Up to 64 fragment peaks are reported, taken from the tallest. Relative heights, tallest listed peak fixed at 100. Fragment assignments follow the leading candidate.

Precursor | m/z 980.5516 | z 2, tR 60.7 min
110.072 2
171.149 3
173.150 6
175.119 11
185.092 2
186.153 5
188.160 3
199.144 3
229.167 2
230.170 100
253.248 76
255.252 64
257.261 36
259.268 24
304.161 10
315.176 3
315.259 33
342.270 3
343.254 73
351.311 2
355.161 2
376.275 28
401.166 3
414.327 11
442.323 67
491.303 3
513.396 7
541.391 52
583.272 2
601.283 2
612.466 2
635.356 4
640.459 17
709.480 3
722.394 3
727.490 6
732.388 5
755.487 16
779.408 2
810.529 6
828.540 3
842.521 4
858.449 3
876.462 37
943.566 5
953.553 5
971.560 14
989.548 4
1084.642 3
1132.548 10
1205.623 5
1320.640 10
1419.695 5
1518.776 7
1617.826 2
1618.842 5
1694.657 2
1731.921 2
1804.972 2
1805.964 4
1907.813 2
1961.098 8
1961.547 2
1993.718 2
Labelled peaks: {"171.15": "internal VV-CO", "199.14": "internal VV", "230.17": "intact tag", "315.26": "a1", "343.25": "b1", "376.28": "y1", "414.33": "a2", "442.32": "b2", "491.30": "y2", "513.40": "a3", "541.39": "b3", "612.47": "a4", "635.36": "y4", "640.46": "b4", "722.39": "y5", "727.49": "a5", "755.49": "b5", "779.41": "y6", "842.52": "b6", "858.45": "y7-H2O", "876.46": "y7", "943.57": "a7", "953.55": "b7-H2O", "971.56": "b7", "989.55": "y8", "1084.64": "b8", "1205.62": "y10", "1320.64": "y11", "1518.78": "y13"}
Peptide: (+229.16)-IVVVDSELPGSGSDK(+229.16)
Posterior probability: 0.99
Could also be: none found
Mods: a TMT 6/10/11-plex tag on the N-terminus and a TMT 6/10/11-plex tag on K15
Intensity explained: 62%
Backbone bonds with an ion: 13 of 14
Protein match: Phospholipase D (KIW84_077038, A0A9D5A072)
Species: Pisum sativum
Observed mass: 1959.089 Da
Order not fixed by the main ion series: G12-S13

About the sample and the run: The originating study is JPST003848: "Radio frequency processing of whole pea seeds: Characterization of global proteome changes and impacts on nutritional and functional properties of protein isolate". Sample: Lathyrus oleraceus subsp. oleraceus. Recorded for this sample: material: seed protein isolate. Digested with trypsin. Spectrometer: Q Exactive.